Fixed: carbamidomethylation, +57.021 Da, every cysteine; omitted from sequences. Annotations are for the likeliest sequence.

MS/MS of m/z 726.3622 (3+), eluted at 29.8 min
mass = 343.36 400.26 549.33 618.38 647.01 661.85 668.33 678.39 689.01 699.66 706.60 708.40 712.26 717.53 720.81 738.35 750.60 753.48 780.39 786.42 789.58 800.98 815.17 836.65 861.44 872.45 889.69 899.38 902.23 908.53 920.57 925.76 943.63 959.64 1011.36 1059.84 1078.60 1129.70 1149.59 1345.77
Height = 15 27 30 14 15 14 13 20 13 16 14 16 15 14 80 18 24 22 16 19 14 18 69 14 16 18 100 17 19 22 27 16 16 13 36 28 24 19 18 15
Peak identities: 343.36: b6^2; 400.26: b4; 549.33: y4; 668.33: b6-NH3 or b18^3; 678.39: y5; 720.81: precursor-H2O^3; 750.60: b14^2; 815.17: b15^2; 889.69: y15^2; 908.53: y7; 920.57: b17^2; 1011.36: y18^2; 1078.60: y9; 1149.59: y10; 1345.77: y12
Proposed sequence: RAGDERFPVAGLTEEPNYR (high, 99%)
Modifications: none; Elemental formula: C94H145N29O31; Calculated mass: 2176.0661 Da; Mass error: -0.6 ppm; Order not fixed by the main ion series: A2-D4, E5-R6, P8-V9, G11-L12, T13-E14, P16-N17, Y18-R19

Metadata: The digesting enzyme was trypsin. The experiment used Orbitrap Fusion Lumos as its mass spectrometer. Fragment tolerance: 0.5 m/z.